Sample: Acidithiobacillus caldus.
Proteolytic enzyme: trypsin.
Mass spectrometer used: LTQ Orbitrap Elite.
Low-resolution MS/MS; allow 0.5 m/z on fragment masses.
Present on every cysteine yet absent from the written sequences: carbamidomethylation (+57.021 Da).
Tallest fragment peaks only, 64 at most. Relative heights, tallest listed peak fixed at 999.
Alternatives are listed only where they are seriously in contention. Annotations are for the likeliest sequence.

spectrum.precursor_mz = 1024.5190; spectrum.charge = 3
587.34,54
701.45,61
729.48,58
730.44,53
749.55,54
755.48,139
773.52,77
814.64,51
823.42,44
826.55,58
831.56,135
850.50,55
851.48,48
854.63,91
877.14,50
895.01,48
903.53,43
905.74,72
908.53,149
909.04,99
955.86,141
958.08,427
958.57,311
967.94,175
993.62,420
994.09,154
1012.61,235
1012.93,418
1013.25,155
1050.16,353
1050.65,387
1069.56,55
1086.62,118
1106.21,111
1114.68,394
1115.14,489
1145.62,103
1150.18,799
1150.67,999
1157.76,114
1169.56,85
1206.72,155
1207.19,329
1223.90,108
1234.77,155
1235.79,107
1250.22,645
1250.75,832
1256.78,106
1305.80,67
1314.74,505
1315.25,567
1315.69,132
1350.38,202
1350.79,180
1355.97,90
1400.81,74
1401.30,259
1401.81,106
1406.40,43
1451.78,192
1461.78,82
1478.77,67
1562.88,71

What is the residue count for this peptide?
Residues: 28.

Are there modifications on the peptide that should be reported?
No, nothing to report.

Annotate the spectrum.
y6 729.48 | b8-H2O 755.48 | b8 773.52 | b9-H2O 826.55 | y15^2+ 908.53 | y16^2+ 958.08 | y26^3+ 967.94 | y17^2+ 993.62 | y18^2+ 1050.16 | b11 1086.62 | y19^2+ 1114.68 | y20^2+ 1150.18 | b12 1157.76 | y10 1169.56 | y21^2+ 1206.72 | y22^2+ 1250.22 | b13 1256.78 | y23-H2O^2+ 1305.80 | y23^2+ 1314.74 | y24^2+ 1350.38 | y25^2+ 1400.81

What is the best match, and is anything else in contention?
GITTAESLAELAVDELCELVDIEPERAK
Conf.: 99%
Close rivals: -